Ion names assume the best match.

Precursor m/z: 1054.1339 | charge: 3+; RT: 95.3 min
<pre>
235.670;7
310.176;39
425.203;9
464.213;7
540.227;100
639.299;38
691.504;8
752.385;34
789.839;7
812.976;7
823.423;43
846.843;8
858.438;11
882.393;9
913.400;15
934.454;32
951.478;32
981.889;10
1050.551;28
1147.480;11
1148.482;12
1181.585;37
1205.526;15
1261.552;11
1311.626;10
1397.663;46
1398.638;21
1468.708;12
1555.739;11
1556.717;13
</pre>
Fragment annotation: 310.176 y(2), 425.203 y(3), 540.227 y(4), 639.299 y(5), 752.385 y(6), 823.423 y(7), 846.843 b(16)^2+, 913.400 b(8)-H2O, 934.454 y(8)-NH3, 951.478 y(8), 981.889 b(19)-NH3^2+, 1050.551 y(9), 1147.480 b(10), 1148.482 b(10) 13C, 1181.585 y(10), 1261.552 b(12), 1397.663 y(12), 1468.708 y(13), 1555.739 y(14)
Suggested sequence: EYTEHASITDGGNETSASEMVQALVN[+0.9840]DYK [0.98]
Formula: C132H202N34O54S | Calculated mass: 3159.3826 Da | Error: -0.9 ppm | Bond coverage: 14 of 28 | Protein: Metalloregulation DNA-binding stress protein (mrgA, P37960) | Residues: 81-109 | Protein's organism: Bacillus subtilis | Neutral mass: 3159.380 Da | Residues the ladder does not order: E1-D10, N13-T15, S18-E19, Y28-K29

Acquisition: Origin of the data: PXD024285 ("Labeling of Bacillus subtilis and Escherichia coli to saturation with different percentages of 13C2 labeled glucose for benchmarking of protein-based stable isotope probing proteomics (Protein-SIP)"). The study's record names Escherichia coli and Bacillus subtilis subsp. subtilis 6051-HGW. Sample conditions: strain: ATCC 6051; material: cells; medium: Bacillus minimal medium with glucose; treatment: glucose-2-13C labeling; dose: 0% 13C2 glucose (natural abundance). Proteins were cut into peptides with trypsin. Data were collected with HCD fragmentation on Q Exactive Plus.